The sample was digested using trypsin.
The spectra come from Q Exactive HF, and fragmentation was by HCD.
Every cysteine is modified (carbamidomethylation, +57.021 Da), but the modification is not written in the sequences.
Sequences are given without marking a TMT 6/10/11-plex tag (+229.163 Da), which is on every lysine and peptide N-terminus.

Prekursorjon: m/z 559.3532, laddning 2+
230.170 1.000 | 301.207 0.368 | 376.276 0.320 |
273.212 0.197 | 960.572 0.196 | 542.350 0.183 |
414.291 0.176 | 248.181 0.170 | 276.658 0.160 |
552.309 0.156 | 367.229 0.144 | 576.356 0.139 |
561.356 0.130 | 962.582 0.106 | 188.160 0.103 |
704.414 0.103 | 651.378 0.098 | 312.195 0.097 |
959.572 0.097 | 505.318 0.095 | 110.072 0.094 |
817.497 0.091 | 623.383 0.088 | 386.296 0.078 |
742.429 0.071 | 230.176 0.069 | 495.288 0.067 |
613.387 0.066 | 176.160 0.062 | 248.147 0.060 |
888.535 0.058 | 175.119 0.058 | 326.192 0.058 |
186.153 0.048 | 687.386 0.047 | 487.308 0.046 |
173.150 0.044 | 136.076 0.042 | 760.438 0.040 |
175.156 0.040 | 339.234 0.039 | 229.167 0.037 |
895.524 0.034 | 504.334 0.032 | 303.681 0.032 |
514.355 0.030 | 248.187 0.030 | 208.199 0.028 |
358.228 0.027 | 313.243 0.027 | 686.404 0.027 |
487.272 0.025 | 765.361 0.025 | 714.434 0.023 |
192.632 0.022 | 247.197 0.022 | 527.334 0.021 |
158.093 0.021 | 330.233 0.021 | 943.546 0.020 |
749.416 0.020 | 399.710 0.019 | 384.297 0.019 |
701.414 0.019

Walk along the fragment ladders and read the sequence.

The precursor sits at m/z 559.3532 with charge 2+, so the neutral mass is 1116.692 Da.

For the y series, read from the C-terminus and start from water plus a proton (19.018):
y1 376.276: +357.258 = K(+229.16)
y2 505.318: +129.042 = E
y3 576.356: +71.038 = A
y? 704.414: +128.058 = possibly Q, or A + G
y? 817.497: +113.083 = L/I
Difference between MH+ and the last y ion: 300.20 = A with the terminal +229.16

For the b series, read from the N-terminus and start from a proton (1.007):
b1 301.207: +300.200 = A with the terminal +229.16
b2 414.291: +113.084 = L/I
b? 542.350: +128.059 = possibly Q, or A + G
b? 613.387: +71.037 = A
b? 742.429: +129.042 = E
The gap from the last b ion to the whole peptide (MH+, less water) is 357.26, which corresponds to K(+229.16)

The steps fix AL<128.059>AEK, where a mass stands for residues that they leave open. Mass does not tell L from I, so L stands for either.

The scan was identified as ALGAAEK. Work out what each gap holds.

128.059 Da is GA, whose residues add up to 128.059.
Peptide mass: 1116.691 Da (calculated).

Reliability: confident
Interpreted peaks:
| m/z | ion |
|---|---|
| 376.28 | y1+ |
| 505.32 | y2+ |
| 576.36 | y3+ |
| 704.41 | y5+ |
| 817.50 | y6+ |
| 301.21 | b1+ |
| 414.29 | b2+ |
| 542.35 | b4+ |
| 613.39 | b5+ |
| 742.43 | b6+ |
| 487.31 | y2-H2O+ |
| 686.40 | y5-H2O+ |
| 687.39 | y5-NH3+ |
| 273.21 | a1+ |
| 386.30 | a2+ |
| 514.36 | a4+ |
| 714.43 | a6+ |
| 230.17 | whole tag |